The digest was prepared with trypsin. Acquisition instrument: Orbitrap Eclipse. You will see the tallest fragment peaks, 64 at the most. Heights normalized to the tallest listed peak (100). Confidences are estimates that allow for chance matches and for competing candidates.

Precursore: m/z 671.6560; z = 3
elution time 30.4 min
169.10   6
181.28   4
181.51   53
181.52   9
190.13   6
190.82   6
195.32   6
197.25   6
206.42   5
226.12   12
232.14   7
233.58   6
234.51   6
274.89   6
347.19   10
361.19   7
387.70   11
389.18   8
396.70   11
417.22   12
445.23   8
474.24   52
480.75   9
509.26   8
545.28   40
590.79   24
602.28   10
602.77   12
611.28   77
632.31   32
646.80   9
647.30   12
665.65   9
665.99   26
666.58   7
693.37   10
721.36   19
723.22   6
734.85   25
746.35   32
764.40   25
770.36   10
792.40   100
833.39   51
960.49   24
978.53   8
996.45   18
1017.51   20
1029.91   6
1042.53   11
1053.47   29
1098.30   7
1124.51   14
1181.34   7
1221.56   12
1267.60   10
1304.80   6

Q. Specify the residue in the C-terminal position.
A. Arginine, R.

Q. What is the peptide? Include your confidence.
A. {"SRYGSGLAPAGYSNSAGGGAGR": 0.99}

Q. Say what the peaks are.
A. {"int AP": 169.10, "int PAG": 226.12, "y2": 232.14, "b7^2": 361.19, "b8-H2O^2": 387.70, "int PAGY": 389.18, "b8^2": 396.70, "y5": 417.22, "b9^2": 445.23, "y6": 474.24, "b10^2": 480.75, "b11^2": 509.26, "y7": 545.28, "b12^2": 590.79, "y14-H2O^2": 602.28, "y14-NH3^2": 602.77, "y14^2": 611.28, "y8": 632.31, "y15^2": 646.80, "y15^2 iso1": 647.30, "precursor-H2O^3": 665.65, "precursor-NH3^3": 665.99, "a7": 693.37, "b7": 721.36, "b15^2": 734.85, "y9": 746.35, "a8": 764.40, "b16^2": 770.36, "b8": 792.40, "y10": 833.39, "b10": 960.49, "y11": 996.45, "b11": 1017.51, "y12": 1053.47, "y13": 1124.51, "y14": 1221.56, "b13": 1267.60}

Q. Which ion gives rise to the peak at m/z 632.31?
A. Peak m/z 632.31 -> y8: the last 8 residues (SAGGGAGR), charge 1+.

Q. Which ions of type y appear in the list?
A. y2, y5, y6, y7, y8, y9, y10, y11, y12, y13, y14 and y15.

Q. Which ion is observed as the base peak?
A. The identity of the m/z 792.40 peak is b8: the first 8 residues (SRYGSGLA), charge 1+.